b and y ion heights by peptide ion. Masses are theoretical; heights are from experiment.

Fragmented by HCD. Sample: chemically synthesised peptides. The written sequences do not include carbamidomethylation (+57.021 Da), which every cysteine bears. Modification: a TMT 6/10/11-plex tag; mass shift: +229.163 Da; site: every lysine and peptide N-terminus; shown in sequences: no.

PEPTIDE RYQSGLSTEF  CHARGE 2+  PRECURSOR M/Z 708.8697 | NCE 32
166.086 150 y1
295.129 40 y2
386.271 80 b1
396.177 30 y3
411.227 90 b5^2
467.769 140 b6^2
511.285 270 b7^2
549.335 30 b2
561.809 320 b8^2
626.330 999 b9^2
677.393 140 b3
821.447 100 b5
934.531 210 b6
1021.563 180 b7
1122.610 100 b8
1251.653 110 b9

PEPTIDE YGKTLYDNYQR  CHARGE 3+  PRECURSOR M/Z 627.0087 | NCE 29
175.119 220 y1
303.178 20 y2
393.234 50 b1
404.260 60 b3^2
454.784 70 b4^2
466.241 10 y3
511.326 210 b5^2
580.284 569 y4
592.858 160 b6^2
650.371 999 b7^2
695.311 40 y5
707.393 350 b8^2
743.896 160 y10^2
788.924 140 b9^2
852.953 180 b10^2
858.374 50 y6
971.458 20 y7
1072.506 20 y8

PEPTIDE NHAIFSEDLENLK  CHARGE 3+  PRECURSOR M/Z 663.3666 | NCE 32
241.140 80 b2^2
276.658 330 b3^2
333.200 300 b4^2
344.213 20 b1
376.276 549 y1
406.734 170 b5^2
450.250 90 b6^2
481.272 130 b2
489.360 280 y2
514.772 60 b7^2
552.309 300 b3
572.285 999 b8^2
603.403 430 y3
628.827 90 b9^2
665.393 340 b4
693.349 80 b10^2
732.445 340 y4
750.370 50 b11^2
806.912 20 b12^2
812.462 130 b5
845.529 90 y5
899.494 40 b6
960.556 100 y6
1028.536 40 b7
1089.599 40 y7
1143.563 120 b8
1176.631 50 y8
1256.647 20 b9
1323.699 20 y9
1385.690 10 b10

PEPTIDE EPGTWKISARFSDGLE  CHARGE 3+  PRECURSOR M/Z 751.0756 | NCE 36
148.060 178 y1
261.145 68 y2
359.213 999 b1
513.287 41 b3
579.340 274 b6^2
614.335 82 b4
635.882 233 b7^2
679.398 123 b8^2
714.916 110 b9^2
726.406 68 y11^2
819.446 41 y12^2
869.970 41 y13^2
947.007 725 y15^2
981.464 110 y9
996.041 55 b14^2
1094.548 82 y10

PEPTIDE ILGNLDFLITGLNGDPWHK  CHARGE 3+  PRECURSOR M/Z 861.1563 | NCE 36
257.171 140 y2^2
343.254 190 b1
350.211 90 y3^2
376.276 549 y1
398.737 280 y4^2
456.250 40 y5^2
456.338 160 b2
484.761 60 y6^2
513.335 569 y2
541.783 40 y7^2
627.403 270 b4
677.359 50 y10^2
699.414 120 y3
740.487 130 b5
796.467 859 y4
855.514 999 b6
911.494 50 y5
968.515 120 y6
1002.582 689 b7
1082.558 90 y7
1115.666 470 b8
1228.750 90 b9
1252.664 80 y9
1329.798 50 b10
1353.711 90 y10
1386.819 40 b11
1466.795 40 y11

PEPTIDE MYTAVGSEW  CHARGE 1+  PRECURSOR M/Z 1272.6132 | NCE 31
361.211 320 b1
524.274 320 b2
625.322 569 b3
696.359 999 b4
795.427 629 b5
852.449 280 b6
939.481 220 b7
1068.523 250 b8

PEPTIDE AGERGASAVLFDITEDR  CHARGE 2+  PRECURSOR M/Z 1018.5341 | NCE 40
175.119 999 y1
290.146 390 y2
301.207 120 b1
358.229 60 b2
419.188 50 y3
465.254 60 b8^2
487.271 140 b3
514.788 140 b9^2
520.236 90 y4
571.330 200 b10^2
633.320 749 y5
643.372 100 b4
644.864 70 b11^2
702.378 749 b12^2
748.347 50 y6
758.920 60 b13^2
775.402 50 y14^2
809.444 20 b14^2
858.463 30 b7
895.416 60 y7
929.500 60 b8
931.478 50 b16^2
1008.500 60 y8
1028.569 120 b9
1107.568 50 y9
1141.653 70 b10
1178.605 50 y10
1265.637 40 y11
1288.721 30 b11
1336.674 30 y12
1393.696 110 y13
1403.748 480 b12
1746.922 20 b15
1861.949 50 b16

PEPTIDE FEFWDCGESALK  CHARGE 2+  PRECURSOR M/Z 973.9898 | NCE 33
376.276 999 y1
377.239 450 b1
489.360 360 y2
506.281 909 b2
560.397 210 y3
647.429 440 y4
653.350 589 b3
776.472 100 y5
833.493 260 y6
839.429 330 b4
954.456 969 b5
993.524 799 y7
1108.551 330 y8
1114.487 110 b6
1171.508 70 b7
1294.630 220 y9
1300.551 150 b8
1387.583 70 b9
1441.698 170 y10
1458.620 100 b10
1570.741 80 y11
1571.704 150 b11

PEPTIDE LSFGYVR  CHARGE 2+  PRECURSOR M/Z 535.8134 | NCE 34
175.119 999 y1
274.187 30 y2
343.254 290 b1
430.286 110 b2
437.251 20 y3
494.272 70 y4
577.355 90 b3
634.376 500 b4
641.341 80 y5
728.373 370 y6
797.440 809 b5
896.508 300 b6

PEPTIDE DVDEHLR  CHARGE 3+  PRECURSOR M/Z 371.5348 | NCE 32
175.119 599 y1
213.135 549 y3^2
277.656 130 y4^2
288.203 879 y2
335.169 40 y5^2
345.197 490 b1
425.262 280 y3
444.266 240 b2
554.305 110 y4
559.292 999 b3
669.331 50 y5
688.335 230 b4

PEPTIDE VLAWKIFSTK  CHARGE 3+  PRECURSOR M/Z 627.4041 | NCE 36
329.239 669 b1
376.276 470 y1
442.323 380 b2
477.323 220 y2
513.360 529 b3
528.852 669 b5^2
564.355 470 y3
585.394 519 b6^2
591.387 250 y6^2
658.928 370 b7^2
684.426 410 y7^2
699.439 170 b4
702.444 150 b8^2
711.424 629 y4
719.945 589 y8^2
752.968 100 b9^2
776.487 999 y9^2
824.508 470 y5
1181.766 50 y6

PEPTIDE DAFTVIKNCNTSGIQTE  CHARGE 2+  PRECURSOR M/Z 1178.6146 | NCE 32
148.060 110 y1
249.108 40 y2
345.197 819 b1
377.167 150 y3
416.234 380 b2
547.272 60 y5
563.303 460 b3
664.350 450 b4
674.405 90 b8^2
754.421 150 b9^2
763.419 649 b5
811.442 320 b10^2
861.966 470 b11^2
876.503 440 b6
897.467 80 y14^2
905.482 370 b12^2
933.993 999 b13^2
990.535 889 b14^2
1054.564 899 b15^2
1105.088 230 b16^2
1233.761 200 b7
1347.804 80 b8
1480.726 140 y11
1593.810 80 y12

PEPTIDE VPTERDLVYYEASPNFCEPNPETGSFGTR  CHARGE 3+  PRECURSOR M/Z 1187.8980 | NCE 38
175.119 180 y1
276.167 30 y2
329.239 999 b1
333.188 110 y3
406.745 40 b5^2
426.291 10 b2
464.258 290 b6^2
476.230 60 y9^2
480.257 90 y4
520.801 70 b7^2
527.339 20 b3
533.252 20 y10^2
567.289 60 y5
570.335 130 b8^2
581.778 30 y11^2
624.310 200 y6
651.866 220 b9^2
656.382 60 b4
725.358 370 y7
733.398 180 b10^2
797.919 539 b11^2
812.483 10 b5
833.438 260 b12^2
854.400 70 y8
876.954 270 b13^2
905.397 10 y16^2
925.480 20 b14^2
927.510 80 b6
951.453 589 y9
982.502 160 b15^2
1040.594 20 b7
1056.036 40 b16^2
1065.496 90 y10
1136.051 30 b17^2
1139.662 50 b8
1162.549 839 y11
1200.573 20 b18^2
1291.591 80 y12
1302.725 40 b9
1451.622 100 y13
1453.656 20 y25^2
1465.789 20 b10
1594.831 60 b11
1598.690 40 y14
1617.228 40 y28^2
1665.869 20 b12
1752.901 30 b13
1809.786 30 y16

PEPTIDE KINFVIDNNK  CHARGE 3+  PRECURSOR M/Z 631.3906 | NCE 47
294.218 210 b1^2
350.760 190 b2^2
376.276 280 y1
407.781 999 b3^2
481.315 380 b4^2
490.319 140 y2
530.850 110 b5^2
587.428 190 b1
604.362 270 y3
644.905 70 b7^2
700.512 30 b2
701.927 10 b8^2
719.389 180 y4
814.555 170 b3
832.473 130 y5
931.541 20 y6
961.624 60 b4
1060.692 30 b5
1192.652 20 y8